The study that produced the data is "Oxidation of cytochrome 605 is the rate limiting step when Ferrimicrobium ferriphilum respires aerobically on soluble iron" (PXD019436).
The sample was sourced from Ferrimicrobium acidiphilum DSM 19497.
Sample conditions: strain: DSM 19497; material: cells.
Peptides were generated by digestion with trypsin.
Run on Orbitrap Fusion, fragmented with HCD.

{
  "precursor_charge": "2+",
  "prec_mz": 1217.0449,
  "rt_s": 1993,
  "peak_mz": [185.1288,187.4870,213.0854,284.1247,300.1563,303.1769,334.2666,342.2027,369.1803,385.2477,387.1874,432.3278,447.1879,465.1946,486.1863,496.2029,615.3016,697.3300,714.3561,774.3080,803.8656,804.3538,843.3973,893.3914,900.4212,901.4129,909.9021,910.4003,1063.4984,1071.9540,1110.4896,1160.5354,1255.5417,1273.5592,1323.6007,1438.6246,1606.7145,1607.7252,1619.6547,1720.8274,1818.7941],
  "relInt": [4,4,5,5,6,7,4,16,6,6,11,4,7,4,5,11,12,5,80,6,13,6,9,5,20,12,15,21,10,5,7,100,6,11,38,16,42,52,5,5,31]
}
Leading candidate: LDIASDPDPADYPYGEPGQEQR [firm]
Modified residues: none
Theoretical neutral mass: 2432.0768 Da
Error: -0.6 ppm
Explained intensity: 86%
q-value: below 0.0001
Source protein: L-glyceraldehyde 3-phosphate reductase (gpr4, A0A0D8FRD9)
Location: 316-337
Organism: Ferrimicrobium acidiphilum
Neutral mass: 2432.075 Da
Order not fixed by the main ion series: L1-I3, A4-D6, P7-D8, P9-A10, P13-Y14, P17-E20, Q21-R22
Assignments:
int IA: 185.13
int DP: 213.09
int DPA: 284.12
int DIA: 300.16
y2: 303.18
b3: 342.20
int DIAS: 387.19
int PADY: 447.19
int PDPAD: 496.20
b6: 615.30
y6-NH3: 697.33
y6: 714.36
y14^2: 803.87
y7: 843.40
y8: 900.42
y16^2: 909.90
y16^2+i: 910.40
b11: 1110.49
y10: 1160.54
b12-H2O: 1255.54
b12: 1273.56
y11: 1323.60
y12: 1438.62
y14: 1606.71
y14+i: 1607.73
y16: 1818.79